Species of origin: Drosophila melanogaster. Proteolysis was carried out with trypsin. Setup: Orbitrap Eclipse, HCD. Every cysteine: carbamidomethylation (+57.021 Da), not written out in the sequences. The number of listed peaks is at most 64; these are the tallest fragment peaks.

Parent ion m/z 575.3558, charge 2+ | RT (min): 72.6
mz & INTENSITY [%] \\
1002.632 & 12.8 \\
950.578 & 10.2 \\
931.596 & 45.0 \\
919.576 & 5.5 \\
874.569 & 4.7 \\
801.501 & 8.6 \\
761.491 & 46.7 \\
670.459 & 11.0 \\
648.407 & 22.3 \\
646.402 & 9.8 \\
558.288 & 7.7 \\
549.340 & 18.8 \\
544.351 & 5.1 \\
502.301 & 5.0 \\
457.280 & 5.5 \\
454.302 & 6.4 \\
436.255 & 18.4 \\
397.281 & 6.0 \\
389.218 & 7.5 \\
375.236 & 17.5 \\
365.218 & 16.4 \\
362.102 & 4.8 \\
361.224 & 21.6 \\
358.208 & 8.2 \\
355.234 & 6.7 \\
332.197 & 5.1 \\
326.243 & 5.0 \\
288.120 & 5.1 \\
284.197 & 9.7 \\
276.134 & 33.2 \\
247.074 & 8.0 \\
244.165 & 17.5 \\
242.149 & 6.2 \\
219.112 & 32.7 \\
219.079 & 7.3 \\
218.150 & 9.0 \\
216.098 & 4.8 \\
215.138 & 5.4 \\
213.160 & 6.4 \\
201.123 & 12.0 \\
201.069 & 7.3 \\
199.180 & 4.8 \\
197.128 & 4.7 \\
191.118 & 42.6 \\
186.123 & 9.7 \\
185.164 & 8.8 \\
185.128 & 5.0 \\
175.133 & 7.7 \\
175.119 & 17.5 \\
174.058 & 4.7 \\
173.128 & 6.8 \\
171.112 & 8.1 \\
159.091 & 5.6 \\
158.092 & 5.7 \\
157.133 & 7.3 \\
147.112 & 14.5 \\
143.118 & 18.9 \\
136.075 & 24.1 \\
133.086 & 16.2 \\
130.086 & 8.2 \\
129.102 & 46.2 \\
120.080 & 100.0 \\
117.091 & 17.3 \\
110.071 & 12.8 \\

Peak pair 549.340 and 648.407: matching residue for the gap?
The residue mass of valine (V) is 99.068, which matches the gap of 99.067.

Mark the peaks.
y1 +K (147.112), y2 +A (218.150), y3 +F (365.218), y4 +A (436.255), y5 +L (549.340), y6 +V (648.407), y7 +L (761.491), y8 +I (874.569), y9 +G (931.596), y10 +A (1002.632), b2 +FA (219.112), b3 +G (276.134), b4 +I (389.218), b5 +L (502.301), y1-18 (129.102), y1-17 (130.086), y2-17 (201.123), a2 (191.118), a4 (361.224), int GI-28 (143.118), int LA-28 (157.133), int GI (171.112), int LA (185.128), int LV-28 (185.164), int LV (213.160), int AGI (242.149), int GIL (284.197), int ILV (326.243), int LAF (332.197), int AGIL (355.234), int LVLA (397.281), F immonium (120.080)

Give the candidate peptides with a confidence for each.
FAGILVLAFAK 99%